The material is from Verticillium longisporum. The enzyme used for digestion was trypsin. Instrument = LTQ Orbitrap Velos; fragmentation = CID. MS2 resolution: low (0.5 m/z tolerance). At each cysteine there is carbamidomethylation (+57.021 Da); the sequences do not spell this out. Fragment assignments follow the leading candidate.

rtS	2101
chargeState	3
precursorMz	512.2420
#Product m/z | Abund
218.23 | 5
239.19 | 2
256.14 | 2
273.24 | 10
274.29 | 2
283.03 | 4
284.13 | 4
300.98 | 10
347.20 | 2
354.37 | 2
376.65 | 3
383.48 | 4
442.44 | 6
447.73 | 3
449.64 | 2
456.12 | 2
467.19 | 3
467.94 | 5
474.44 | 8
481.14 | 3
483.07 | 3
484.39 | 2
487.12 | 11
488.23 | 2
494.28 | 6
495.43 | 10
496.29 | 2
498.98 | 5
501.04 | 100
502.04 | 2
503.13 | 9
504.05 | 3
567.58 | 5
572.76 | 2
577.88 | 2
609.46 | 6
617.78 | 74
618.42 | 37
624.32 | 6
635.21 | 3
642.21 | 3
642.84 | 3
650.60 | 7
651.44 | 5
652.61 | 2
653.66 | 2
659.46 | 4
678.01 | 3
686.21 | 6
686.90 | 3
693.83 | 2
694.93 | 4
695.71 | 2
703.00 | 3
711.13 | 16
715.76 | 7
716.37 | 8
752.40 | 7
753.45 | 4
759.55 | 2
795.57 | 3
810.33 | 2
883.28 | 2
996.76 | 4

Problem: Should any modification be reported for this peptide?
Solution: No, none to report.

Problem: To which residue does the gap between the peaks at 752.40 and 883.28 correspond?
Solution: The interval measures 130.88 and matches methionine (M), residue mass 131.04.

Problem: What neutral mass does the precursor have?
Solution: Computed: 1533.704 Da. Method: (m/z − 1.00728) × 3.

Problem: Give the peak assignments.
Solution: 218.23: y2; 273.24: a2; 284.13: b2-NH3; 300.98: b2; 347.20: y3; 442.44: y7²⁺; 474.44: y11³⁺; 498.98: y8²⁺; 617.78: y10²⁺; 624.32: y5; 659.46: b10²⁺; 694.93: b11²⁺; 711.13: y11²⁺; 752.40: y6; 753.45: y6 iso1; 883.28: y7

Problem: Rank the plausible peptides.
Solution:
* NWTHIMQNYEAK | 99%